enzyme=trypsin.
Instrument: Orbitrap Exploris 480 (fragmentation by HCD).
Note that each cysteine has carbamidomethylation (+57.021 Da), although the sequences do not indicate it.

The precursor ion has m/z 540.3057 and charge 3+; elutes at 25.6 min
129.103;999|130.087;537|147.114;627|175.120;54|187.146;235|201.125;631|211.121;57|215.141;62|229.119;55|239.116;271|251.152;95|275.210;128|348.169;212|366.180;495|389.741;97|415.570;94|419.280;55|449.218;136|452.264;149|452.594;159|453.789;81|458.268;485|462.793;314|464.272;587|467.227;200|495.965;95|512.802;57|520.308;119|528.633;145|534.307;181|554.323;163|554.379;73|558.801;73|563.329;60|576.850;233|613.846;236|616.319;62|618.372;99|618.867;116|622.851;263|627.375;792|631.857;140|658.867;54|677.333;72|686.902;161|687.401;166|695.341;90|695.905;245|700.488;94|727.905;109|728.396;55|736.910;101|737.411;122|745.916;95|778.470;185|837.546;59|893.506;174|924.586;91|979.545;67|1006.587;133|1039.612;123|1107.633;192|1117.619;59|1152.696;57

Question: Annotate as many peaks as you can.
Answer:
- 129.103: y1-H2O
- 130.087: y1-NH3
- 147.114: y1
- 187.146: int. TL-CO
- 201.125: a2
- 211.121: int. HT-CO
- 215.141: int. TL
- 229.119: b2
- 239.116: int. HT
- 251.152: int. LH
- 275.210: y2
- 348.169: b6^2+
- 366.180: b3
- 419.280: y7^2+
- 449.218: b4-H2O
- 453.789: y8-H2O^2+
- 462.793: y8^2+
- 464.272: y12^3+
- 467.227: b4
- 520.308: y9^2+
- 534.307: precursor-H2O^3+
- 576.850: y10^2+
- 616.319: b11^2+
- 618.372: y11-H2O^2+
- 618.867: y11-NH3^2+
- 627.375: y11^2+
- 677.333: b6-H2O
- 686.902: y12-H2O^2+
- 687.401: y12-NH3^2+
- 695.341: b6
- 695.905: y12^2+
- 700.488: y6
- 727.905: b13-H2O^2+
- 728.396: b13-NH3^2+
- 736.910: b13^2+
- 737.411: b13^2+ 13C
- 837.546: y7
- 924.586: y8
- 1039.612: y9
- 1152.696: y10

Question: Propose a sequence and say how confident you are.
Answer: DLHTLDSHVRGIKK
Conf.: 99%